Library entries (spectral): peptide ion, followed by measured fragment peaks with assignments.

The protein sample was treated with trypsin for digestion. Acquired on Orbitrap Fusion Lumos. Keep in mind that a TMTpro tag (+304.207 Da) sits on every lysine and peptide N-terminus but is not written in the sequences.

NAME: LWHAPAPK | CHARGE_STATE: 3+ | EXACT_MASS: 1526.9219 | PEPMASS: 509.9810
       m/z  intensità assegnazione
   110.071        435     imm. H
   222.102        110
   226.825        263
   230.170        141
   233.113         48
   233.180         42
   244.129         54
   274.690        314     y2(2+)
   279.154         39
   290.134         86
   292.691         43
   305.214        358  whole tag
   323.224        899
   334.714        111
   348.710        211
   357.224        924
   371.221        284     b3(2+)
   388.288        153
   390.303        183         a1
   404.283        270
   406.740        107     b4(2+)
   418.298        569         b1
   435.325         67
   442.275         88
   451.320        899         y1
   475.319         55
   487.855         61
   492.346        103
   518.324        166
   548.372        999         y2
   555.363         90
   564.404        327
   567.347        136
   576.384         91         a2
   589.360        213
   591.015         77
   604.377        432         b2
   605.332         65
   617.393         98
   619.409        105         y3
   638.385        116
   656.382         67
   661.458        184
   663.322         60
   688.431        220
   713.444         52         a3
   716.461        229         y4
   730.475         52
   741.437        130         b3
   742.399         87
   746.008         35
   787.498        130         y5
   791.954         43
   805.946         27
   808.457         39
   812.472         69         b4
   908.492         31
   948.582         30
Certainty: confident, 99%